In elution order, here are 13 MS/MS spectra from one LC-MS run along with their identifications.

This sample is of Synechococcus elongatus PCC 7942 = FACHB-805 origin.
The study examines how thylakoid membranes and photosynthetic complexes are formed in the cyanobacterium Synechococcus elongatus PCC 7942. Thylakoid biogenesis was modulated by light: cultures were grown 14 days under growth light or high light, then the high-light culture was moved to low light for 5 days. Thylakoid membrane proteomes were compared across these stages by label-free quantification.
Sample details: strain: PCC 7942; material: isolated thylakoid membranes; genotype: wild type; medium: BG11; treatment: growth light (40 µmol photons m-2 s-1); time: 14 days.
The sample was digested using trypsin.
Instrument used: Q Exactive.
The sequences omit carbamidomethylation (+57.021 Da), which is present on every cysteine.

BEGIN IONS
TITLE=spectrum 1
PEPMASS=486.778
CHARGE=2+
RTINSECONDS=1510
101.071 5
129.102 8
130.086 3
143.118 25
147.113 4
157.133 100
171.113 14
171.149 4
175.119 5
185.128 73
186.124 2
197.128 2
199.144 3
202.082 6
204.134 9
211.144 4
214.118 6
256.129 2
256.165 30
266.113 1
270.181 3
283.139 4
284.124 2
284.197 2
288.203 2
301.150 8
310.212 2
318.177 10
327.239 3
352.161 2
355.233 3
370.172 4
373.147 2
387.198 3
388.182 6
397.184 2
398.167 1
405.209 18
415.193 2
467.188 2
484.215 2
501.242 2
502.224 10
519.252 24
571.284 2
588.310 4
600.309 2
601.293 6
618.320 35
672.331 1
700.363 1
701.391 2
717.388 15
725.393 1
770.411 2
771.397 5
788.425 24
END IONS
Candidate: ALAVVNSNGK
Confidence: very strong
PTMs: none
Assignments: 157.133 -> a2, 185.128 -> b2, 618.320 -> y6, 256.165 -> b3, 143.118 -> AV-CO internal, 788.425 -> y8, 519.252 -> y5, 405.209 -> y4, 717.388 -> y7, 171.113 -> AV internal, 318.177 -> y3, 502.224 -> y5-NH3, 204.134 -> y2, 301.150 -> y3-NH3, 129.102 -> y1-H2O, 388.182 -> y4-NH3, 214.118 -> VN internal, 601.293 -> y6-NH3, 202.082 -> NS internal, 771.397 -> y8-NH3, 147.113 -> y1, 171.149 -> VV-CO internal, 199.144 -> VV internal, 327.239 -> a4, 387.198 -> y4-H2O, 130.086 -> y1-NH3, 355.233 -> b4, 270.181 -> AVV internal, 600.309 -> y6-H2O, 284.197 -> LAV internal, 501.242 -> y5-H2O, 186.124 -> y2-H2O, 373.147 -> NSNG internal, 770.411 -> y8-H2O, 415.193 -> VNSN internal, 700.363 -> y7-NH3

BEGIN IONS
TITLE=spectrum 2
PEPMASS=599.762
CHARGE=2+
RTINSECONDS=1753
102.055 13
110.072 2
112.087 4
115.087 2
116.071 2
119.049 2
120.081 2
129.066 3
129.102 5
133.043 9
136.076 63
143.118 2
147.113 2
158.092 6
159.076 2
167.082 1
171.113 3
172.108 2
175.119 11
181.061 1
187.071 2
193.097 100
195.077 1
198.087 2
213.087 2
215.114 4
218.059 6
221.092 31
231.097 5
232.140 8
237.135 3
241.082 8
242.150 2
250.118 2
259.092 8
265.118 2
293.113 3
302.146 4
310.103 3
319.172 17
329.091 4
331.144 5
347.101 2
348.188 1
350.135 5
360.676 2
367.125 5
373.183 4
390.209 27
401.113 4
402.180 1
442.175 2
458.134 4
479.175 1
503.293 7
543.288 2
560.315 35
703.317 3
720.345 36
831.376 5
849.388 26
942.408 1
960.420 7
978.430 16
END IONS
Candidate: GYEECGLASGR
Confidence: very strong
PTMs: only the fixed ones
Assignments: 193.097 -> a2, 136.076 -> Y immonium, 720.345 -> y7, 560.315 -> y6, 221.092 -> b2, 390.209 -> y4, 849.388 -> y8, 319.172 -> y3, 978.430 -> y9, 102.055 -> E immonium, 175.119 -> y1, 133.043 -> C(cam) immonium, 241.082 -> EE-H2O internal, 232.140 -> y2, 259.092 -> EE internal, 960.420 -> y9-H2O, 503.293 -> y5, 218.059 -> CG internal, 158.092 -> y1-NH3, 350.135 -> b3, 331.144 -> CGL internal, 831.376 -> y8-H2O, 231.097 -> EE-CO internal, 215.114 -> y2-NH3, 302.146 -> y3-NH3, 329.091 -> ECG-H2O internal, 112.087 -> R-NH3 immonium, 373.183 -> y4-NH3, 703.317 -> y7-NH3, 171.113 -> GL internal, 293.113 -> YE internal, 159.076 -> AS internal, 143.118 -> GL-CO internal, 265.118 -> YE-CO internal, 347.101 -> ECG internal, 360.676 -> y7++, 543.288 -> y6-NH3, 242.150 -> GLA internal, 402.180 -> CGLA internal, 479.175 -> b4

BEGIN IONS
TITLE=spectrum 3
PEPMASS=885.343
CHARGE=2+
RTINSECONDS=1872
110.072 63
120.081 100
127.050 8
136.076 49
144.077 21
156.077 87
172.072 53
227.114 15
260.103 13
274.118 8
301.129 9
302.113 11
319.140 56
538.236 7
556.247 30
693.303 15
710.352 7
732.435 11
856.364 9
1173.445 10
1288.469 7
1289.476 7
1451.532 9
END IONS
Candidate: NGFYDSDDYHGNGTAH
Confidence: very strong
PTMs: none
Assignments: 120.081 -> F immonium, 156.077 -> y1, 110.072 -> H immonium, 319.140 -> b3, 172.072 -> b2, 136.076 -> Y immonium, 556.247 -> y6, 144.077 -> a2, 227.114 -> y2, 693.303 -> y7, 302.113 -> b3-NH3, 1173.445 -> y11, 301.129 -> b3-H2O, 1451.532 -> y13, 856.364 -> y8, 1289.476 -> y12 M+1, 538.236 -> y6-H2O, 1288.469 -> y12

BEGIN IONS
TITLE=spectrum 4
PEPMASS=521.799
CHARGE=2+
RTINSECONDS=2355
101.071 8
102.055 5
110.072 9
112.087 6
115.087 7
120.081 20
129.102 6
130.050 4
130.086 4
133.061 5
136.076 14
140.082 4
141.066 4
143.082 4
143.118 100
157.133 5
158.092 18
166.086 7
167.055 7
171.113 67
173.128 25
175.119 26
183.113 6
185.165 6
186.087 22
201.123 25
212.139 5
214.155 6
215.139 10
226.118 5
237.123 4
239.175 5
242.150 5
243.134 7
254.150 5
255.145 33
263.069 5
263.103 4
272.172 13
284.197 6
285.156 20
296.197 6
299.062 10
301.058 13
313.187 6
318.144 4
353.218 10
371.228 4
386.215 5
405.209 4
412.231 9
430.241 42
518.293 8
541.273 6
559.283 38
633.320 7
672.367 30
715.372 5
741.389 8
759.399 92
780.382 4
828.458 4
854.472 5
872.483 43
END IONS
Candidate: AVISLEGTPR
Confidence: very strong
PTMs: none
Assignments: 143.118 -> a2, 759.399 -> y7, 171.113 -> b2, 872.483 -> y8, 430.241 -> y4, 559.283 -> y5, 255.145 -> y2-NH3, 672.367 -> y6, 175.119 -> y1, 201.123 -> IS internal, 173.128 -> IS-CO internal, 158.092 -> y1-NH3, 272.172 -> y2, 215.139 -> LE-CO internal, 353.218 -> b4-H2O, 412.231 -> y4-H2O, 741.389 -> y7-H2O, 243.134 -> LE internal, 112.087 -> R-NH3 immonium, 284.197 -> b3, 183.113 -> IS-H2O internal, 541.273 -> y5-H2O, 102.055 -> E immonium, 854.472 -> y8-H2O, 371.228 -> b4

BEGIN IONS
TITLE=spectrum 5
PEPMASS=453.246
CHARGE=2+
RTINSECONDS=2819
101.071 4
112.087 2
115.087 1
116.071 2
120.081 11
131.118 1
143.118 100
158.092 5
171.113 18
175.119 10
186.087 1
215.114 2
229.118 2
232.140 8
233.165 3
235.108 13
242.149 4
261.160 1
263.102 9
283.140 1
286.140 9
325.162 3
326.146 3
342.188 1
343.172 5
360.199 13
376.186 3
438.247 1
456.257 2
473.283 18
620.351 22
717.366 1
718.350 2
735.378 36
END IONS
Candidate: GIDFLQGR
Confidence: very strong
PTMs: none
Assignments: 143.118 -> a2, 735.378 -> y6, 620.351 -> y5, 473.283 -> y4, 171.113 -> b2, 360.199 -> y3, 235.108 -> DF-CO internal, 120.081 -> F immonium, 175.119 -> y1, 263.102 -> DF internal, 286.140 -> b3, 232.140 -> y2, 343.172 -> y3-NH3, 158.092 -> y1-NH3, 101.071 -> Q immonium, 242.149 -> LQ internal, 376.186 -> IDF internal, 233.165 -> FL-CO internal, 718.350 -> y6-NH3, 112.087 -> R-NH3 immonium, 215.114 -> y2-NH3, 229.118 -> ID internal, 456.257 -> y4-NH3, 261.160 -> FL internal, 342.188 -> y3-H2O, 186.087 -> QG internal, 717.366 -> y6-H2O

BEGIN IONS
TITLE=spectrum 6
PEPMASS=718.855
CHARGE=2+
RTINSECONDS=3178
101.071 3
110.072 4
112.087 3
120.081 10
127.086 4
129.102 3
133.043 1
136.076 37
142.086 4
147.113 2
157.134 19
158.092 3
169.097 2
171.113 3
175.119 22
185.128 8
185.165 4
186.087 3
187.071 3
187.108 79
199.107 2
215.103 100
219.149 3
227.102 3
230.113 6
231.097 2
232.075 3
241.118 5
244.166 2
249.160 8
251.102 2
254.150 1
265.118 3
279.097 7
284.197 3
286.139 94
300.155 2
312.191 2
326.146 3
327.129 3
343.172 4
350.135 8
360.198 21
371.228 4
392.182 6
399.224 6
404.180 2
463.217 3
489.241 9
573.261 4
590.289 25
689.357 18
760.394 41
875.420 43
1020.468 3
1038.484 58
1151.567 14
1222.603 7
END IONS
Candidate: DVALYDAVTEGQR
Confidence: very strong
PTMs: none
Assignments: 215.103 -> b2, 286.139 -> b3, 187.108 -> a2, 1038.484 -> y9, 875.420 -> y8, 760.394 -> y7, 136.076 -> Y immonium, 590.289 -> y5, 175.119 -> y1, 360.198 -> y3, 157.134 -> AL-CO internal, 689.357 -> y6, 1151.567 -> y10, 489.241 -> y4, 185.128 -> AL internal, 350.135 -> YDA internal, 279.097 -> YD internal, 1222.603 -> y11, 392.182 -> LYD internal, 399.224 -> b4, 371.228 -> a4, 573.261 -> y5-NH3, 343.172 -> y3-NH3, 158.092 -> y1-NH3, 171.113 -> VA internal, 101.071 -> Q immonium, 186.087 -> GQ internal, 187.071 -> DA internal, 112.087 -> R-NH3 immonium, 1020.468 -> y9-H2O, 463.217 -> ALYD internal, 284.197 -> VAL internal, 231.097 -> TE internal, 251.102 -> YD-CO internal

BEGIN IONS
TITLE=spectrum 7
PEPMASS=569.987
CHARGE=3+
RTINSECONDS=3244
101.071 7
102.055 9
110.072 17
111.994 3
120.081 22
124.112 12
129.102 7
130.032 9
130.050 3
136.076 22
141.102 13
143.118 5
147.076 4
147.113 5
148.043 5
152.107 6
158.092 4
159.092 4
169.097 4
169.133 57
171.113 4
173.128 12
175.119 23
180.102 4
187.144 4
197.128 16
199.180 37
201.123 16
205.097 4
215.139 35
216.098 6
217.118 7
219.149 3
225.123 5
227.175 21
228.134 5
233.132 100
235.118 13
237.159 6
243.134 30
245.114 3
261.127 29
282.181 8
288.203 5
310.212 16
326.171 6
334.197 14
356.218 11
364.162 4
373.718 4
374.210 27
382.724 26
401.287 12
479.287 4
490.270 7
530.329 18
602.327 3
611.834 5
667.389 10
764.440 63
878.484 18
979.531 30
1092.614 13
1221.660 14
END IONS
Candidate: M(+15.99)ILIEITNPHEIIR
Confidence: very strong
PTMs: oxidation on M1
Assignments: 233.132 -> a2, 764.440 -> y6, 199.180 -> IL-CO internal, 215.139 -> IT internal, 979.531 -> y8, 243.134 -> IE internal, 261.127 -> b2, 374.210 -> b3, 382.724 -> y6++, 175.119 -> y1, 227.175 -> IL internal, 530.329 -> y4, 878.484 -> y7, 110.072 -> H immonium, 310.212 -> b3-CH4SO, 197.128 -> b2-CH4SO, 1221.660 -> y10, 334.197 -> y5++, 235.118 -> PH internal, 1092.614 -> y9, 401.287 -> y3, 356.218 -> LIE internal, 667.389 -> y5, 102.055 -> E immonium, 490.270 -> y8++, 216.098 -> TN internal, 225.123 -> IE-H2O internal, 288.203 -> y2, 364.162 -> PHE internal, 158.092 -> y1-NH3, 187.144 -> IT-CO internal, 373.718 -> y6-H2O++, 602.327 -> y10-H2O++

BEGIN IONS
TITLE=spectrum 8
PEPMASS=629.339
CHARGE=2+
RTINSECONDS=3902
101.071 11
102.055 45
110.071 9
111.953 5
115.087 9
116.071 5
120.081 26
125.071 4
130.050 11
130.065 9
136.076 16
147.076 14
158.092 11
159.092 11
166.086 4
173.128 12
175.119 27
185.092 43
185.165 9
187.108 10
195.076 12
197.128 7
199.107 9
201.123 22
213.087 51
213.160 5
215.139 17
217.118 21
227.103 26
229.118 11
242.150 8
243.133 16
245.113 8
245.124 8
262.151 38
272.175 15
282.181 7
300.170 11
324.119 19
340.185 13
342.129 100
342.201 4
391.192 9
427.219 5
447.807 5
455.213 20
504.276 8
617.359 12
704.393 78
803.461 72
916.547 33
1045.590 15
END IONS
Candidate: DPELVSLLESR
Confidence: very strong
PTMs: none
Assignments: 342.129 -> b3, 704.393 -> y6, 803.461 -> y7, 213.087 -> b2, 102.055 -> E immonium, 185.092 -> a2, 262.151 -> y2, 916.547 -> y8, 175.119 -> y1, 227.103 -> PE internal, 201.123 -> SL internal, 455.213 -> b4, 324.119 -> b3-H2O, 215.139 -> EL-CO internal, 243.133 -> EL internal, 1045.590 -> y9, 340.185 -> PEL internal, 617.359 -> y5, 195.076 -> b2-H2O, 173.128 -> SL-CO internal, 158.092 -> y1-NH3, 187.108 -> VS internal, 391.192 -> y3, 199.107 -> PE-CO internal, 185.165 -> LV-CO internal, 504.276 -> y4, 245.124 -> y2-NH3, 427.219 -> a4, 213.160 -> LV internal, 342.201 -> ELV internal

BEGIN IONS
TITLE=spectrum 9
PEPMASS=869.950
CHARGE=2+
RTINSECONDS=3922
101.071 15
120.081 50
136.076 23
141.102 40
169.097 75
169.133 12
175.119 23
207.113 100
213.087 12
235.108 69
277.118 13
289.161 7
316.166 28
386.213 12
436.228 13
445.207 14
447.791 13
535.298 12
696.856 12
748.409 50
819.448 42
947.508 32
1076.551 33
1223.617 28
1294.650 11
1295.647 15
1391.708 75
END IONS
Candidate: SFIPAFEQAGGVVFNR
Confidence: very strong
PTMs: none
Assignments: 207.113 -> a2, 169.097 -> PA internal, 1391.708 -> y13, 235.108 -> b2, 120.081 -> F immonium, 748.409 -> y7, 819.448 -> y8, 141.102 -> PA-CO internal, 1076.551 -> y10, 947.508 -> y9, 316.166 -> PAF internal, 1223.617 -> y11, 175.119 -> y1, 101.071 -> Q immonium, 1295.647 -> y12 M+1, 445.207 -> PAFE internal, 277.118 -> FE internal, 436.228 -> y3, 535.298 -> y4, 1294.650 -> y12, 289.161 -> y2

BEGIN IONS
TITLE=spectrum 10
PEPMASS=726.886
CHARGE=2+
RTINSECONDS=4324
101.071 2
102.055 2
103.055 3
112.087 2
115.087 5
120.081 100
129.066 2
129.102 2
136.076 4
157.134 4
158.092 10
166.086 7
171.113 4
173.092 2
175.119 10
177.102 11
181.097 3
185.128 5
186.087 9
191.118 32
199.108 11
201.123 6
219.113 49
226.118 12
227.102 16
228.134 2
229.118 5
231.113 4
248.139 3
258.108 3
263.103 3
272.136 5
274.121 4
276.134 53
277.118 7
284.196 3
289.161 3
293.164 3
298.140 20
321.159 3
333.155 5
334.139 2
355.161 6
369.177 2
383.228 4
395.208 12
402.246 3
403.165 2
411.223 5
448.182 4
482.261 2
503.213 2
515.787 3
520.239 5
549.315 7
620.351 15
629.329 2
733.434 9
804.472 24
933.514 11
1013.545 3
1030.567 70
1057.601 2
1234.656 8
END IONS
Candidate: FAGFPEAIAFLNR
Confidence: very strong
PTMs: none
Assignments: 120.081 -> F immonium, 1030.567 -> y9, 276.134 -> b3, 219.113 -> b2, 191.118 -> a2, 804.472 -> y7, 298.140 -> PEA internal, 227.102 -> PE internal, 620.351 -> y5, 933.514 -> y8, 199.108 -> PE-CO internal, 158.092 -> y1-NH3, 175.119 -> y1, 733.434 -> y6, 1234.656 -> y11, 549.315 -> y4, 185.128 -> AI internal, 411.223 -> PEAI internal, 272.136 -> y2-NH3, 157.134 -> AI-CO internal, 402.246 -> y3, 248.139 -> a3, 1013.545 -> y9-NH3, 515.787 -> y9++, 289.161 -> y2, 129.066 -> AG internal, 629.329 -> PEAIAF internal, 482.261 -> PEAIA internal, 101.071 -> AG-CO internal, 228.134 -> LN internal, 102.055 -> E immonium, 112.087 -> R-NH3 immonium

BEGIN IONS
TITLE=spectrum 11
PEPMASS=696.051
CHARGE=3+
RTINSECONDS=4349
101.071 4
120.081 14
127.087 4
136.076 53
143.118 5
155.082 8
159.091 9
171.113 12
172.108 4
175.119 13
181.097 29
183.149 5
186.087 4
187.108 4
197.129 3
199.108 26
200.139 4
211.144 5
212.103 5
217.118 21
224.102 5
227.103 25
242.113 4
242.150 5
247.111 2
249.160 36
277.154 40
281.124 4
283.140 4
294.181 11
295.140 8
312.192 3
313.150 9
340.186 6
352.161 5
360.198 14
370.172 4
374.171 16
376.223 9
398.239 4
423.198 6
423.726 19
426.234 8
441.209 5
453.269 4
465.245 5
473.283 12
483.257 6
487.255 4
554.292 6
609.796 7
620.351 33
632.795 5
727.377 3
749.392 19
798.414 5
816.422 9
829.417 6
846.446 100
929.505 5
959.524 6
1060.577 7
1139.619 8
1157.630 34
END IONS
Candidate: LYVAGPGSALPTLPEFLGQR
Confidence: very strong
PTMs: none
Assignments: 846.446 -> y7, 136.076 -> Y immonium, 277.154 -> b2, 249.160 -> a2, 1157.630 -> y10, 620.351 -> y5, 181.097 -> PT-H2O internal, 199.108 -> PT internal, 227.103 -> PE internal, 423.726 -> y7++, 749.392 -> y6, 374.171 -> PEF internal, 360.198 -> y3, 120.081 -> F immonium, 175.119 -> y1, 171.113 -> VA internal, 473.283 -> y4, 294.181 -> LPT-H2O internal, 313.150 -> PGSA internal, 376.223 -> b3, 816.422 -> b9, 155.082 -> GP internal, 1139.619 -> y10-H2O, 426.234 -> PGSAL internal, 1060.577 -> y9, 340.186 -> LPE internal, 959.524 -> y8, 829.417 -> y7-NH3, 143.118 -> VA-CO internal, 183.149 -> LP-CO internal, 224.102 -> PGS-H2O internal, 798.414 -> b9-H2O, 929.505 -> b10, 211.144 -> LP internal, 212.103 -> GPG internal, 101.071 -> Q immonium, 242.113 -> PGS internal, 283.140 -> AGPG internal, 127.087 -> GP-CO internal, 487.255 -> LPEF internal, 186.087 -> GQ internal, 312.192 -> LPT internal, 727.377 -> b8-H2O

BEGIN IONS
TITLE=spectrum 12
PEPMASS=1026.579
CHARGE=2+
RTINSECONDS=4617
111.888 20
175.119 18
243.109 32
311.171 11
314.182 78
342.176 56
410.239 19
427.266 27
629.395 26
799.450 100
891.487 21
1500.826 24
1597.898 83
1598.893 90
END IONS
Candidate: GAGGVIPPNATLIFDVELIR
Confidence: strong
PTMs: none
Assignments: 799.450 -> y14++, 1598.893 -> y14 M+1, 1597.898 -> y14, 314.182 -> a5, 342.176 -> b5, 243.109 -> b4, 629.395 -> y5, 1500.826 -> y13, 891.487 -> y7, 175.119 -> y1

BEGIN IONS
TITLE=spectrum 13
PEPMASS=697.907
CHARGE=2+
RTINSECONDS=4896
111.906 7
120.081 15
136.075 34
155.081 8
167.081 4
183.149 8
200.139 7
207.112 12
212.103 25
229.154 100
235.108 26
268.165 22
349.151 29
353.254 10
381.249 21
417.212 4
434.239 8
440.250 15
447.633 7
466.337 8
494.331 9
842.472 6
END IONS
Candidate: YANLPGLLLPNPI
Confidence: strong
PTMs: none
Assignments: 229.154 -> y2, 136.075 -> Y immonium, 349.151 -> b3, 235.108 -> b2, 212.103 -> PN internal, 268.165 -> LPG internal, 381.249 -> LPGL internal, 440.250 -> y4, 207.112 -> a2, 494.331 -> PGLLL internal, 155.081 -> PG internal, 842.472 -> b8